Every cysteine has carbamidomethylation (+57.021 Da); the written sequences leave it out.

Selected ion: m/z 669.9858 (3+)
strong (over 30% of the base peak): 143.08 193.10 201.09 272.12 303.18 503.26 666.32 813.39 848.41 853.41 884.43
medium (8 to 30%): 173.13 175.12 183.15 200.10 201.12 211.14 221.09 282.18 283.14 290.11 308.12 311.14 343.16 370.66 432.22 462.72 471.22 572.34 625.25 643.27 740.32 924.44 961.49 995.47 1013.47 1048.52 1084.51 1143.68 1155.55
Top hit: AAEAQGDPIAAQ[Deamidated]AFYAEGAR [0.99]
Modifications: deamidation on Q12
Elemental formula: C87H130N24O31
Calculated monoisotopic mass: 2006.9334 Da
Mass error: +1.1 ppm
Intensity explained: 76%
Cleavages seen: 16 of 19
Protein: Soluble lytic murein transglycosylase SdpA (sdpA, A0A0H3C7P1)
Location: 386-405
Organism: Caulobacter vibrioides
Measured neutral mass: 2006.936 Da
Residues whose order the peaks leave open: G6-D7, G18-A19
Peak annotations: 666.32 is y6 | 813.39 is y7 | 503.26 is y5 | 884.43 is y8 | 272.12 is b3 | 143.08 is b2 | 303.18 is y3 | 201.09 is int(AE) | 853.41 is b9 | 432.22 is y4 | 183.15 is int(PI-28) | 643.27 is b7 | 1155.55 is y11 | 1084.51 is y10 | 1013.47 is y9 | 924.44 is b10 | 175.12 is y1 | 343.16 is b4 | 995.47 is b11 | 200.10 is int(AQ) | 740.32 is b8 | 211.14 is int(PI) | 471.22 is b5 | 625.25 is b7-18 | 282.18 is int(PIA)

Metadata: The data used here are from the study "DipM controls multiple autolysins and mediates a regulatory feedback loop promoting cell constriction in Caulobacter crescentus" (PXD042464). The sample was taken from Caulobacter vibrioides. Conditions of this sample: strain: NA1000 derivative; material: cells; extract: anti-FLAG co-immunoprecipitation after formaldehyde crosslinking. Proteins were subjected to digestion with trypsin. The mass spectrometer used was Q Exactive Plus, with HCD as the fragmentation method.